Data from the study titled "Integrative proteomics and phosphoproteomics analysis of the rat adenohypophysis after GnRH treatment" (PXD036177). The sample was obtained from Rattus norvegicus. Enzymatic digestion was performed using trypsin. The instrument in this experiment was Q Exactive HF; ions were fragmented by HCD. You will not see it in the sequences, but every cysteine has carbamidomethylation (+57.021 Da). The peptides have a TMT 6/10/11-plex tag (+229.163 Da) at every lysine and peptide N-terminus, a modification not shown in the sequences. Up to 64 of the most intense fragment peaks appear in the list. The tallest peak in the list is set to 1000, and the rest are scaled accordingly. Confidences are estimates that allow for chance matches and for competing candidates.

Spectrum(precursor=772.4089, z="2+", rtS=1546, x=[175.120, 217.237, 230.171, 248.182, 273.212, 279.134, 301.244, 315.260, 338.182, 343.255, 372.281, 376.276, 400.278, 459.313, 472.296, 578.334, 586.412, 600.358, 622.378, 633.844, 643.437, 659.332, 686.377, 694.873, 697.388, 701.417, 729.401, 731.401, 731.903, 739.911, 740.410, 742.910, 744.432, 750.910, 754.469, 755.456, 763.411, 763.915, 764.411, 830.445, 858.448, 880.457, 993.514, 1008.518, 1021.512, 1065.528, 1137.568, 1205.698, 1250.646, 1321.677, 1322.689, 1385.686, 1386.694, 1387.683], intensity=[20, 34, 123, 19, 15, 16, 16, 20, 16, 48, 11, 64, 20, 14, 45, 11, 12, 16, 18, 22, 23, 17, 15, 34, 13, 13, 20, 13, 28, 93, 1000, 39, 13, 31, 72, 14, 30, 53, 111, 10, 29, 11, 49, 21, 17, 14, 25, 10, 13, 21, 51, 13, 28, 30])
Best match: LEQEEYM(ox)K
ID confidence: probable
PTMs: oxidation on M7 | Cleavages seen: 7 of 7 | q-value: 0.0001 | Observed mass: 1542.803 Da
Fragment assignments:
230.171,cleaved tag
315.260,a1
343.255,b1
376.276,y1
459.313,y2-CH4SO
472.296,b2
600.358,b3
622.378,y3-CH4SO
686.377,y3
729.401,b4
740.410,precursor-CH4SO++
763.411,precursor-H2O++
763.915,precursor-H2O++ M+1
830.445,a5
858.448,b5
993.514,a6
1008.518,y6-CH4SO
1021.512,b6
1137.568,y7-CH4SO